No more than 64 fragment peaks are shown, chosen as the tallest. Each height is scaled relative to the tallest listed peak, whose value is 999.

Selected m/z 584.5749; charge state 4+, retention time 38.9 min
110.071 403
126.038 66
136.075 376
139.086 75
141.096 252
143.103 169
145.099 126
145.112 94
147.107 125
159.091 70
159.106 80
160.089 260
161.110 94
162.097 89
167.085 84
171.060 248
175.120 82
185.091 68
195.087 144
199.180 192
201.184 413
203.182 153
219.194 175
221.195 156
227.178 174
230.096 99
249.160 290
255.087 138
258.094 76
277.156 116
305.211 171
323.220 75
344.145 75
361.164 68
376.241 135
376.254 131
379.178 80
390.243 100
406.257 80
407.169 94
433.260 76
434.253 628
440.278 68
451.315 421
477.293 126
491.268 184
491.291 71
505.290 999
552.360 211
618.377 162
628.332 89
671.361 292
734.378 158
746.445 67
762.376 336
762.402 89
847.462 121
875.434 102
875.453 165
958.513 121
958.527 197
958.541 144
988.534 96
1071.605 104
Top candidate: (itraq8)-EAPC(cam)ILIYIPDGHTK(itraq8) [confident]
Molecular formula: C92[13C]14H171N25[15N]2O29S | Error: -6.9 ppm | Matched intensity: 43% | Cleavages seen: 10 of 14 | From protein: Bifunctional glutamate/proline--tRNA ligase (Eprs1, Q8CGC7) | Residues: 694-708 | Precursor neutral mass: 2334.270 Da
Assigned peaks: H immonium (110.07) | Y immonium (136.08) | cleaved tag (305.21) | a1 (406.26) | b1 (434.25) | y1 (451.32) | a2 (477.29) | b2 (505.29) | y2 (552.36) | a4 (734.38) | y4 (746.45) | b4 (762.38) | a5 (847.46) | b5 (875.45) | y6 (958.53) | b6 (988.53) | y7 (1071.61)

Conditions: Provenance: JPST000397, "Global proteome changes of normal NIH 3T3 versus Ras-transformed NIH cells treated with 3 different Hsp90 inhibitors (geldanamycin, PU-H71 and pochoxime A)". Sample organism: Mus musculus. Recorded for this sample: material: cultured fibroblast cells; time: 24 h treatment; medium: DMEM with 10% fetal bovine serum; mixed in run: normal NIH-3T3 and Ras-transformed NIH-3T3 cells treated with vehicle (DMSO), geldanamycin, PU-H71 or pochoxime A. Digestion: trypsin. MS used: TripleTOF 5600.